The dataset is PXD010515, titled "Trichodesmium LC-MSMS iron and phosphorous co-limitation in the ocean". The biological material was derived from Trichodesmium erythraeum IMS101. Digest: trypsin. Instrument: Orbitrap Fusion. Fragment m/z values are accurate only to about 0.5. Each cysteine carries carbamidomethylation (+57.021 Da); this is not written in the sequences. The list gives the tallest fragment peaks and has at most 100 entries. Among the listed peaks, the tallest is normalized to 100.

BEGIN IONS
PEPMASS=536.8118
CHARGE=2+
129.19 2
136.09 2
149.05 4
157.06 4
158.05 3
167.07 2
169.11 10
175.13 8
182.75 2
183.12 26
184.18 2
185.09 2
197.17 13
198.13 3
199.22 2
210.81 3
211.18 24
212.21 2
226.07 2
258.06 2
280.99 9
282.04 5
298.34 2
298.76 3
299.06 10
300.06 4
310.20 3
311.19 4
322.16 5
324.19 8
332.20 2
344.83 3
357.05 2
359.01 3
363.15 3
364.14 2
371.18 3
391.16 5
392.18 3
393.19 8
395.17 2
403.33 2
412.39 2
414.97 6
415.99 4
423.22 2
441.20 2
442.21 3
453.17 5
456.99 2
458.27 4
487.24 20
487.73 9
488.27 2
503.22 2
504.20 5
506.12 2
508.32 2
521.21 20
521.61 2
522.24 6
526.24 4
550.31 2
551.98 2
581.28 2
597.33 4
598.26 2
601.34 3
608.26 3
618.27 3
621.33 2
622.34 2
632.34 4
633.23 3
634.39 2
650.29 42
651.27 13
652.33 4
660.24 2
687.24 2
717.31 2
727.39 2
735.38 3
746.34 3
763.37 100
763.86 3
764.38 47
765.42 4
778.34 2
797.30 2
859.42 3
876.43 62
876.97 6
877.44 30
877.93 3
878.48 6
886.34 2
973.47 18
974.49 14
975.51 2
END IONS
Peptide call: VPLLEQAFR
Posterior probability: 0.99
Runners-up: n/a
Modifications: none | Chemical formula: C50H81N13O13 | Precursor mass error: +1.3 ppm | Explained intensity: 49% | Protein match: Band 7 protein (Tery_0313, Q119N5) | Protein positions: 64-72 | Species: Trichodesmium erythraeum
Assigned peaks:
mz,ion
175.13,y1+ +R
322.16,y2+ +F
393.19,y3+ +A
521.21,y4+ +Q
650.29,y5+ +E
763.37,y6+ +L
876.43,y7+ +L
973.47,y8+ +P
487.24,y8++
197.17,b2+ +VP
310.20,b3+ +L
423.22,b4+ +L
157.06,y1-H2O+
504.20,y4-NH3+
632.34,y5-H2O+
746.34,y6-NH3+
859.42,y7-NH3+
169.11,a2+
651.27,y5+ iso1
974.49,y8+ iso1